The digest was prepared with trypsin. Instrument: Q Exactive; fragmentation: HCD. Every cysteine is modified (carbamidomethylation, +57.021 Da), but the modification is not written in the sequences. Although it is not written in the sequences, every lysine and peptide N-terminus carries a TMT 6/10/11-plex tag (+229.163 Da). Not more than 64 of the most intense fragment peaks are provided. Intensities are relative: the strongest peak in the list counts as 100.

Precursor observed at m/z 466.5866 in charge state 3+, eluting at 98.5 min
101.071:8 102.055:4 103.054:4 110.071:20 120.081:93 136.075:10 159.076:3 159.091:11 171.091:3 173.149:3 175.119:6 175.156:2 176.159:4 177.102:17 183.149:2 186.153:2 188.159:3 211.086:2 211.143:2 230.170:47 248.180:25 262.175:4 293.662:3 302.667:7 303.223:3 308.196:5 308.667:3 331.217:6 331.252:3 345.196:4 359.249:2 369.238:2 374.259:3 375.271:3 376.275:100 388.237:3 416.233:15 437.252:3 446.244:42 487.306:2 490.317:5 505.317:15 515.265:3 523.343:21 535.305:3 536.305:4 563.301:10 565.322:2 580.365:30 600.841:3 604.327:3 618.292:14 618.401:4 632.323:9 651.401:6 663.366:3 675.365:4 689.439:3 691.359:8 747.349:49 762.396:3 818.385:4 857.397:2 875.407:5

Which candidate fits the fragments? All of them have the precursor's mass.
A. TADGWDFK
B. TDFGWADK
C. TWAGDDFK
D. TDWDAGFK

It is D, TDWDAGFK. The b and y ion matches total 5 for A, 3 for B, 5 for C and 11 for D.

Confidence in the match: almost certain
Labelled peaks:
120.08 → immonium F
159.09 → immonium W
230.17 → cleaved tag
262.18 → y2^2+
303.22 → a1
331.22 → b1
359.25 → y1-NH3
376.28 → y1
446.24 → b2
523.34 → y2
580.37 → y3
604.33 → a3
632.32 → b3
651.40 → y4
747.35 → b4
818.39 → b5
857.40 → b6-H2O
875.41 → b6